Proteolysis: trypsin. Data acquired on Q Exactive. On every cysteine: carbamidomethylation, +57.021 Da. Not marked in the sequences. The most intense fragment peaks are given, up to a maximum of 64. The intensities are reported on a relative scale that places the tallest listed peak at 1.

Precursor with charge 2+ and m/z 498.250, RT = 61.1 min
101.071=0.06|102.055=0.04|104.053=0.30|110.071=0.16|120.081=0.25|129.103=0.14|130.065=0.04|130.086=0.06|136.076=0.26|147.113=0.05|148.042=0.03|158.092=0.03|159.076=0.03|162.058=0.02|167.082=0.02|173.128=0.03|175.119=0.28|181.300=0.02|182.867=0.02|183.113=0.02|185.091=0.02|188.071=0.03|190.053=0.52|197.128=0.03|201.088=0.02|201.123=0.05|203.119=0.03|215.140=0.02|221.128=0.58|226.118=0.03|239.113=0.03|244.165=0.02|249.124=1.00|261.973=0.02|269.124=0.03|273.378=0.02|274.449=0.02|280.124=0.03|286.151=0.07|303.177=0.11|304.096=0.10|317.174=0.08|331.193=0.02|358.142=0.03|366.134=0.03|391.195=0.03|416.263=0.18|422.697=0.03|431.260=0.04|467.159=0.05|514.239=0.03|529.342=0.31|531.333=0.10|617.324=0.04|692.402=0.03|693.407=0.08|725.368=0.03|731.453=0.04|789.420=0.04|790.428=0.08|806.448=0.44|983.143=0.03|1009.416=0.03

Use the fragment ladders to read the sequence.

The 2+ precursor at m/z 498.250 corresponds to a neutral mass of 994.485 Da.

The y series is read from the C-terminus and starts from water plus a proton (19.018):
y1 175.119: +156.101 = R
y2 303.177: +128.058 = Q
y3 416.263: +113.086 = L/I
y4 529.342: +113.079 = L/I
y5 692.402: +163.060 = Y
y6 806.448: +114.046 = N
The last y ion falls 189.04 short of MH+, which corresponds to M(+15.99) with the terminal +42.01

b ions, from the N-terminus, starting at a proton (1.007):
b1 190.053: +189.046 = M(+15.99) with the terminal +42.01
b2 304.096: +114.043 = N
b3 467.159: +163.063 = Y

Match = (+42.01)-M(+15.99)NYLIQR, mass (calc.) = 994.491 Da. These steps cannot tell L from I.

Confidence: confident, 99%
Assigned peaks:
m/z 175.119: y(1) +R
m/z 303.177: y(2) +Q
m/z 416.263: y(3) +I
m/z 529.342: y(4) +L
m/z 692.402: y(5) +Y
m/z 806.448: y(6) +N
m/z 190.053: b(1) +(+42.01)-M(+15.99)
m/z 304.096: b(2) +N
m/z 467.159: b(3) +Y
m/z 158.092: y(1)-NH3
m/z 286.151: y(2)-NH3
m/z 789.420: y(6)-NH3
m/z 162.058: a(1)
m/z 391.195: internal NYL
m/z 101.071: immonium Q
m/z 104.053: immonium M
m/z 136.076: immonium Y